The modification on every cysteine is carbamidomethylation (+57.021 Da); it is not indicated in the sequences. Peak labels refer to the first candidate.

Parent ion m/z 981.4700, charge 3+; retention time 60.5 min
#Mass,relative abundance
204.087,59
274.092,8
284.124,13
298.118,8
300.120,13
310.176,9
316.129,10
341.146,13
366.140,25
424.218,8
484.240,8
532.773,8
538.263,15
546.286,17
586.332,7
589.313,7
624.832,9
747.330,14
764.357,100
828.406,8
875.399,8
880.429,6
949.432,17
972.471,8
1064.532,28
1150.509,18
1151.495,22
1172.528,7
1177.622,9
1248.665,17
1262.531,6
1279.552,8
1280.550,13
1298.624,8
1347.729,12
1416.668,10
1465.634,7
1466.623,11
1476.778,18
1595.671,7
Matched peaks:
310.176,y2
424.218,y3
538.263,y4
764.357,y6
949.432,y8
1150.509,y10
1279.552,y11
1465.634,y12
747.330,y6-NH3
1262.531,y11-NH3
300.120,int PSD
341.146,int PEN
Sequence: [+42.0106]-LVKGFYPSDISVEWESNGQPENNYK - very likely
Chemical formula: C133H192N32O44
Calculated mass: 2941.3770 Da
Precursor error: +3.8 ppm
Cleavages seen: 8 of 24
Protein: Immunoglobulin heavy constant gamma 2 (IGHG2, P01859)
Residues the ladder does not order: L1-E13, S16-N17, G18-Q19, P20-E21, Y24-K25

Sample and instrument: This one is from Homo sapiens. Sample conditions: material: serum antibodies; extract: desmoglein affinity-purified (bound) fraction; method: LC-MS/MS, Q Exactive Plus. The experiment used HCD for fragmentation.